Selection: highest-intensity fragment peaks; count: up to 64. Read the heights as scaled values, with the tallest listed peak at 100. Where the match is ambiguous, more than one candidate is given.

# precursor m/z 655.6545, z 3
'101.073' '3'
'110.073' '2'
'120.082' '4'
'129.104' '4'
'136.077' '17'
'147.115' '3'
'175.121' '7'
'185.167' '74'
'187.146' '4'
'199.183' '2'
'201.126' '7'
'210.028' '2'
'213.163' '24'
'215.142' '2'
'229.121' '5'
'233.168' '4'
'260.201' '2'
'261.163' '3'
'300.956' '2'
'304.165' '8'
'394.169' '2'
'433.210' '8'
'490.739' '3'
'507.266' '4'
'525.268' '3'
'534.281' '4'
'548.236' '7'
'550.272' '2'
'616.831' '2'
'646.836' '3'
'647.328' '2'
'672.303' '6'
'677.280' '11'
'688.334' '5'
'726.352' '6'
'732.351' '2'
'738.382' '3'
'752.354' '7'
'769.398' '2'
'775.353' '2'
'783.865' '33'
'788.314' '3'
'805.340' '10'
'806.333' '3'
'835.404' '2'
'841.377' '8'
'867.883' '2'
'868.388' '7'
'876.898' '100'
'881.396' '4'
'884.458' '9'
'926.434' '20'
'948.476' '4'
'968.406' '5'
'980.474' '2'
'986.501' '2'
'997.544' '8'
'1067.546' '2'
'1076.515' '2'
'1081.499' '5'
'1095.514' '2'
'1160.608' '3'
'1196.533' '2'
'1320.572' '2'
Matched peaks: 175.121 = y1 +R | 304.165 = y2 +E | 433.210 = y3 +E | 548.236 = y4 +D | 677.280 = y5 +E | 805.340 = y6 +Q | 968.406 = y7 +Y | 1081.499 = y8 +I | 726.352 = y11^2 +RVD | 783.865 = y12^2 +D | 841.377 = y13^2 +D | 876.898 = y14^2 +A | 926.434 = y15^2 +V | 213.163 = b2 +LV | 884.458 = b8 | 997.544 = b9 +I | 1160.608 = b10 +Y | 788.314 = y6-NH3 | 394.169 = y6-H2O^2 | 775.353 = y12-NH3^2 | 868.388 = y14-NH3^2 | 185.167 = a2 | 201.126 = int. DI-CO | 229.121 = int. DI | 101.073 = Q immonium | 136.077 = Y immonium
Leading candidate: LVADDRVDIYQEDEER
P(correct): 99%
Modified residues: none
Formula: C82H129N23O33
Monoisotopic mass: 1963.9123 Da
From protein: HPr kinase/phosphorylase (hprK, A0AB35FYP4)
Species: Leuconostoc gelidum
Measured neutral mass: 1963.942 Da
Order taken from the database: R6-D8

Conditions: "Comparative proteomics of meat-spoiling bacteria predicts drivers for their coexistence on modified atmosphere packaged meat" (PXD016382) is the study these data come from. Recorded for this sample: material: bacterial cells; medium: meat simulation medium; time: exponential growth phase. The peptides result from digestion with trypsin. MS instrument: Q Exactive HF-X | fragmentation: HCD.